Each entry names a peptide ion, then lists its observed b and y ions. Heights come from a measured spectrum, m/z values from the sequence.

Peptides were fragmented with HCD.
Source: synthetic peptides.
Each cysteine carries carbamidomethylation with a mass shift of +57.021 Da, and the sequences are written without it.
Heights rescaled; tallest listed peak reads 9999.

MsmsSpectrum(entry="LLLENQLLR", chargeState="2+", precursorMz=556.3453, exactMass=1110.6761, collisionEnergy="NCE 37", peakList=[
    (175.119, 1800, "y1"),
    (227.175, 3899, "b2"),
    (288.203, 800, "y2"),
    (340.259, 200, "b3"),
    (401.287, 800, "y3"),
    (529.346, 700, "y4"),
    (643.389, 4299, "y5"),
    (772.431, 5898, "y6"),
    (885.515, 9999, "y7"),
    (998.599, 1400, "y8")
])

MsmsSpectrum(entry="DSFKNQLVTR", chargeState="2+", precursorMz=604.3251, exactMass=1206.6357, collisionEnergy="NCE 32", peakList=[
    (175.119, 900, "y1"),
    (203.066, 600, "b2"),
    (276.167, 2300, "y2"),
    (350.135, 100, "b3"),
    (375.235, 1300, "y3"),
    (429.761, 2700, "y7(2+)"),
    (478.230, 200, "b4"),
    (488.319, 1600, "y4"),
    (503.296, 1899, "y8(2+)"),
    (546.812, 2099, "y9(2+)"),
    (592.273, 600, "b5"),
    (616.378, 2700, "y5"),
    (720.331, 300, "b6"),
    (730.421, 9999, "y6"),
    (833.415, 100, "b7"),
    (858.516, 3200, "y7"),
    (932.484, 100, "b8"),
    (1005.584, 700, "y8")
])

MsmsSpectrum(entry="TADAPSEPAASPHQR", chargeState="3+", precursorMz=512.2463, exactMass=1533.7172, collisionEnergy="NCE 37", peakList=[
    (173.092, 3601, "b2"),
    (175.119, 600, "y1"),
    (220.622, 200, "y3(2+)"),
    (269.148, 400, "y4(2+)"),
    (288.119, 4499, "b3"),
    (303.178, 600, "y2"),
    (312.664, 200, "y5(2+)"),
    (348.183, 200, "y6(2+)"),
    (359.156, 500, "b4"),
    (383.701, 200, "y7(2+)"),
    (432.228, 2600, "y8(2+)"),
    (440.236, 400, "y3"),
    (537.289, 2800, "y4"),
    (540.265, 200, "y10(2+)"),
    (588.791, 800, "y11(2+)"),
    (624.321, 2300, "y5"),
    (672.284, 200, "b7"),
    (695.358, 2300, "y6"),
    (766.395, 1800, "y7"),
    (863.448, 9999, "y8"),
    (992.491, 700, "y9"),
    (1079.523, 1400, "y10"),
    (1176.576, 200, "y11")
])

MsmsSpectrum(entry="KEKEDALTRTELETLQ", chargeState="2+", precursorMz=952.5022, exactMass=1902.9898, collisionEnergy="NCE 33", peakList=[
    (147.076, 9501, "y1"),
    (258.145, 1700, "b2"),
    (260.160, 4199, "y2"),
    (361.208, 800, "y3"),
    (386.240, 1600, "b3"),
    (490.251, 300, "y4"),
    (515.282, 800, "b4"),
    (536.293, 200, "b9(2+)"),
    (603.335, 200, "y5"),
    (630.309, 2600, "b5"),
    (651.338, 1899, "b11(2+)"),
    (701.346, 1100, "b6"),
    (707.880, 2300, "b12(2+)"),
    (772.402, 6601, "b13(2+)"),
    (814.430, 4599, "b7"),
    (822.926, 9999, "b14(2+)"),
    (823.933, 1400, "y14(2+)"),
    (879.468, 9501, "b15(2+)"),
    (888.455, 1200, "y15(2+)"),
    (915.478, 500, "b8"),
    (989.526, 900, "y8"),
    (1071.579, 600, "b9"),
    (1090.574, 1899, "y9"),
    (1203.658, 1300, "y10"),
    (1274.695, 2300, "y11"),
    (1301.670, 1100, "b11"),
    (1389.722, 1600, "y12"),
    (1414.754, 400, "b12"),
    (1518.765, 700, "y13"),
    (1543.796, 400, "b13"),
    (1646.859, 200, "y14")
])

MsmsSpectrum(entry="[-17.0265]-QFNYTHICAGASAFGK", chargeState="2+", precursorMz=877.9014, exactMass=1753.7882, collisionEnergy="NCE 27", peakList=[
    (147.113, 1999, "y1"),
    (204.134, 5898, "y2"),
    (259.108, 400, "b2"),
    (351.203, 5000, "y3"),
    (373.151, 3501, "b3"),
    (422.240, 1700, "y4"),
    (509.272, 2099, "y5"),
    (536.214, 1200, "b4"),
    (559.774, 4099, "y11(2+)"),
    (580.309, 800, "y6"),
    (588.251, 800, "b10(2+)"),
    (610.298, 2700, "y12(2+)"),
    (623.769, 600, "b11(2+)"),
    (637.330, 1700, "y7"),
    (667.285, 600, "b12(2+)"),
    (691.830, 1200, "y13(2+)"),
    (708.367, 1999, "y8"),
    (748.851, 1100, "y14(2+)"),
    (774.321, 6298, "b6"),
    (868.398, 9999, "y9"),
    (887.405, 5400, "b7"),
    (981.482, 5000, "y10"),
    (1047.435, 2099, "b8"),
    (1118.541, 5698, "y11"),
    (1175.494, 1800, "b10"),
    (1219.589, 3000, "y12"),
    (1246.531, 2199, "b11"),
    (1333.563, 1100, "b12"),
    (1404.600, 2099, "b13"),
    (1551.669, 1800, "b14"),
    (1608.690, 600, "b15")
])

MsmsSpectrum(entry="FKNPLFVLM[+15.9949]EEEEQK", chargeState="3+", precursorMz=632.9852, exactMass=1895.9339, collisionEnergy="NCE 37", peakList=[
    (147.113, 8300, "y1"),
    (275.171, 6098, "y2"),
    (276.171, 1600, "b2"),
    (390.214, 5000, "b3"),
    (404.214, 3300, "y3"),
    (533.257, 4899, "y4"),
    (600.350, 6298, "b5"),
    (662.299, 5600, "y5"),
    (747.419, 9999, "b6"),
    (791.342, 7299, "y6"),
    (846.487, 6098, "b7"),
    (938.377, 4299, "y7"),
    (959.571, 1300, "b8"),
    (1051.461, 1500, "y8")
])

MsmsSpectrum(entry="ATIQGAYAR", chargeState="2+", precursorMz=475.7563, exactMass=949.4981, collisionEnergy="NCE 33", peakList=[
    (173.092, 1500, "b2"),
    (175.119, 900, "y1"),
    (246.156, 700, "y2"),
    (333.172, 300, "y6(2+)"),
    (389.714, 200, "y7(2+)"),
    (409.219, 900, "y3"),
    (480.257, 800, "y4"),
    (537.278, 9999, "y5"),
    (665.337, 8798, "y6"),
    (778.421, 2700, "y7"),
    (879.468, 200, "y8")
])

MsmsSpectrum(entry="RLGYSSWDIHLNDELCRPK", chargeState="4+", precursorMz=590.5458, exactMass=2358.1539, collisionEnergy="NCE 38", peakList=[
    (147.113, 1300, "y1"),
    (244.166, 1700, "y2"),
    (270.192, 400, "b2"),
    (280.652, 600, "y4(2+)"),
    (327.214, 4099, "b3"),
    (337.194, 1200, "y5(2+)"),
    (400.267, 1800, "y3"),
    (401.716, 400, "y6(2+)"),
    (427.884, 600, "y10(3+)"),
    (465.578, 300, "y11(3+)"),
    (483.227, 200, "b8(2+)"),
    (490.277, 5200, "b4"),
    (516.251, 600, "y8(2+)"),
    (560.297, 9999, "y4"),
    (572.793, 1100, "y9(2+)"),
    (577.309, 3701, "b5"),
    (608.299, 2500, "b10(2+)"),
    (641.322, 4199, "y10(2+)"),
    (664.341, 5600, "b6"),
    (664.841, 600, "b11(2+)"),
    (673.381, 4199, "y5"),
    (697.864, 1200, "y11(2+)"),
    (721.862, 500, "b12(2+)"),
    (755.378, 1999, "y12(2+)"),
    (779.376, 3501, "b13(2+)"),
    (802.424, 1999, "y6"),
    (843.897, 900, "b14(2+)"),
    (848.417, 2099, "y13(2+)"),
    (850.421, 500, "b7"),
    (891.933, 300, "y14(2+)"),
    (900.439, 300, "b15(2+)"),
    (917.451, 1500, "y7"),
    (965.448, 8300, "b8"),
    (1031.494, 4399, "y8"),
    (1078.532, 3100, "b9"),
    (1144.578, 3601, "y9"),
    (1215.591, 400, "b10"),
    (1281.637, 900, "y10")
])

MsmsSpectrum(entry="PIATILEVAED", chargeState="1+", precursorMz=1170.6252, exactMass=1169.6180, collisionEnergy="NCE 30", peakList=[
    (211.144, 2600, "b2"),
    (282.181, 4899, "b3"),
    (383.229, 9999, "b4"),
    (496.313, 6098, "b5"),
    (609.397, 2500, "b6"),
    (738.440, 6601, "b7"),
    (837.508, 3000, "b8")
])

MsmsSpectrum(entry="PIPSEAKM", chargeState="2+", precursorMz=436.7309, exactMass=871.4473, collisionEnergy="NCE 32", peakList=[
    (150.058, 600, "y1"),
    (211.144, 3300, "b2"),
    (278.153, 1800, "y2"),
    (331.663, 2800, "y6(2+)"),
    (349.190, 1700, "y3"),
    (478.233, 700, "y4"),
    (565.265, 1600, "y5"),
    (662.318, 9999, "y6"),
    (775.402, 300, "y7")
])

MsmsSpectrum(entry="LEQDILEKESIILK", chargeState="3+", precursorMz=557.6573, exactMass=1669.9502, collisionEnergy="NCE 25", peakList=[
    (147.113, 300, "y1"),
    (243.134, 2199, "b2"),
    (260.197, 300, "y2"),
    (371.193, 200, "b3"),
    (415.771, 300, "y7(2+)"),
    (486.219, 100, "b4"),
    (536.834, 400, "y9(2+)"),
    (573.397, 200, "y5"),
    (593.376, 500, "y10(2+)"),
    (599.304, 200, "b5"),
    (650.890, 1300, "y11(2+)"),
    (702.440, 400, "y6"),
    (714.919, 9999, "y12(2+)"),
    (779.440, 5600, "y13(2+)"),
    (830.535, 200, "y7"),
    (959.577, 200, "y8"),
    (1072.661, 200, "y9")
])

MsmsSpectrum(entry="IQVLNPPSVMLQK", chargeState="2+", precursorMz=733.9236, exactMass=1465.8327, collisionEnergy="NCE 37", peakList=[
    (147.113, 400, "y1"),
    (242.150, 9999, "b2"),
    (275.171, 600, "y2"),
    (341.218, 3999, "b3"),
    (388.255, 700, "y3"),
    (401.728, 200, "y7(2+)"),
    (450.255, 700, "y8(2+)"),
    (454.302, 200, "b4"),
    (519.296, 1300, "y4"),
    (618.364, 500, "y5"),
    (705.396, 400, "y6"),
    (802.449, 1800, "y7"),
    (899.502, 8197, "y8"),
    (1013.545, 1000, "y9"),
    (1126.629, 400, "y10"),
    (1225.697, 300, "y11")
])

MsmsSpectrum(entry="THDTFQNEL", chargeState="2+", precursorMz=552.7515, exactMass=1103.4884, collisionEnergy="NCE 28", peakList=[
    (132.102, 4299, "y1"),
    (239.114, 2900, "b2"),
    (261.145, 600, "y2"),
    (301.632, 300, "b5(2+)"),
    (354.141, 2500, "b3"),
    (365.661, 1899, "b6(2+)"),
    (375.187, 1000, "y3"),
    (422.683, 2099, "b7(2+)"),
    (455.188, 3501, "b4"),
    (487.204, 3501, "b8(2+)"),
    (503.246, 200, "y4"),
    (602.257, 7402, "b5"),
    (730.315, 9999, "b6"),
    (844.358, 7597, "b7"),
    (973.401, 4799, "b8")
])